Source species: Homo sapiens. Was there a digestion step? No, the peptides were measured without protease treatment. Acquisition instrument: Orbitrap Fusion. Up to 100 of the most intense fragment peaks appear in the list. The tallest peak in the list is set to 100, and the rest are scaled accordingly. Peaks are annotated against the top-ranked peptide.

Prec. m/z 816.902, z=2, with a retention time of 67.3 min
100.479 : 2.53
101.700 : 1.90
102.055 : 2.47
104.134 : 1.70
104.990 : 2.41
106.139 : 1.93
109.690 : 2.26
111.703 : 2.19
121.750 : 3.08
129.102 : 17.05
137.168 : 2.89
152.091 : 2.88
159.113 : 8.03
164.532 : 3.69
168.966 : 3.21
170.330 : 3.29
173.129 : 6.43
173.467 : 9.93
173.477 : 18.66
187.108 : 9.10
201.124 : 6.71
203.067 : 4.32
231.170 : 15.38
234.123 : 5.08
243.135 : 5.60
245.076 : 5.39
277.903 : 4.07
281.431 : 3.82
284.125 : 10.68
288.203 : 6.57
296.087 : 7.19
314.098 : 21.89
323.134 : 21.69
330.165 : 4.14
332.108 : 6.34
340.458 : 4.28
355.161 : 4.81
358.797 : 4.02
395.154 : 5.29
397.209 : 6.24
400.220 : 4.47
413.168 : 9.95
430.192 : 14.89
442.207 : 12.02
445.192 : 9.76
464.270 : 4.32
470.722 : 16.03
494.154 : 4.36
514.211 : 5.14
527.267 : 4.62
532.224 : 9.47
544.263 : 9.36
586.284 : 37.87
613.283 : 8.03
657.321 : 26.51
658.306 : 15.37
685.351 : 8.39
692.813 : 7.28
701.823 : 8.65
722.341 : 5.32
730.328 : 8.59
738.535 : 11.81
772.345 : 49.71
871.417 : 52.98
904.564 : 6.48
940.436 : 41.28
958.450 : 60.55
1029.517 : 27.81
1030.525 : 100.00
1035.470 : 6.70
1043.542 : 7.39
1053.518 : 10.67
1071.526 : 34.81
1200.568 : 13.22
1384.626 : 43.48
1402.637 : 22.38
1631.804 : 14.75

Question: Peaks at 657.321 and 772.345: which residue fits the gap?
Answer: The gap comes to 115.024. The residue that fits is aspartate (D), residue mass 115.027.

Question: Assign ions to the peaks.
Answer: 231.170 y2, 430.192 b4, 586.284 b6, 657.321 b7, 772.345 b8, 871.417 b9, 958.450 b10, 1071.526 b11, 1200.568 b12, 658.306 b13++, 1402.637 b14, 701.823 b14++, 544.263 y5-H2O, 1029.517 y10-H2O, 413.168 b4-NH3, 940.436 b10-H2O, 470.722 b10-H2O++, 1053.518 b11-H2O, 527.267 b11-H2O++, 1384.626 b14-H2O, 692.813 b14-H2O++, 1043.542 a11, 159.113 int. VS-CO, 173.129 int. SI-CO, 187.108 int. VS, 201.124 int. SI, 203.067 int. DS, 243.135 int. IE, 245.076 int. ED, 314.098 int. EDS-H2O, 330.165 int. SIE, 332.108 int. EDS, 400.220 int. KDGV, 445.192 int. SIED, 102.055 immonium E

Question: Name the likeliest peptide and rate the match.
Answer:
  ADKDGVADVSIEDSVI [firm, 99%]

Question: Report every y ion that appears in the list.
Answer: y2.